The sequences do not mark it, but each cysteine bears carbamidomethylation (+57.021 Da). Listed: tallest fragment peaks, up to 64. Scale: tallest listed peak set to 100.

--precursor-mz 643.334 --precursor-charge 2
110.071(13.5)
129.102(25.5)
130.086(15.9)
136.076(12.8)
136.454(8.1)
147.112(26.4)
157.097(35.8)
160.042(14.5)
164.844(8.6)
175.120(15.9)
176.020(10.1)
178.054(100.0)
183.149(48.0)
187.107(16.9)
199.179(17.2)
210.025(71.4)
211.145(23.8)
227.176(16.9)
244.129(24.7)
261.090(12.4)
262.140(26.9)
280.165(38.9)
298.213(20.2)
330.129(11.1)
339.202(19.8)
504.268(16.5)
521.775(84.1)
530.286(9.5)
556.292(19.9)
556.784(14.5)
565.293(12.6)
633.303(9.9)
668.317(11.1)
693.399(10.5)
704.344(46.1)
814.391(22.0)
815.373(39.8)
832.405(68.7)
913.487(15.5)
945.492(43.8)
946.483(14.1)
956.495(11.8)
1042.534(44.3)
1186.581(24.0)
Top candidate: VGSPLQAEEIDK
Confidence: 0.99
Calculated mass: 1284.6561 Da
Intensity explained: 61%
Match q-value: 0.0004
Order not fixed by the main ion series: E9-I10
Fragment assignments:
  129.102 a2
  130.086 y1-NH3
  147.112 y1
  157.097 b2
  183.149 internal PL-CO
  211.145 internal PL
  244.129 b3
  262.140 y2
  330.129 internal AEE
  339.202 internal PLQ
  504.268 y4
  521.775 y9 2+
  556.292 y10-H2O 2+
  556.784 y10-NH3 2+
  565.293 y10 2+
  633.303 y5
  704.344 y6
  814.391 y7-H2O
  815.373 y7-NH3
  832.405 y7
  945.492 y8
  1042.534 y9
  1186.581 y11

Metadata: The sample was digested using trypsin. Acquisition details: instrument Q Exactive, fragmentation HCD.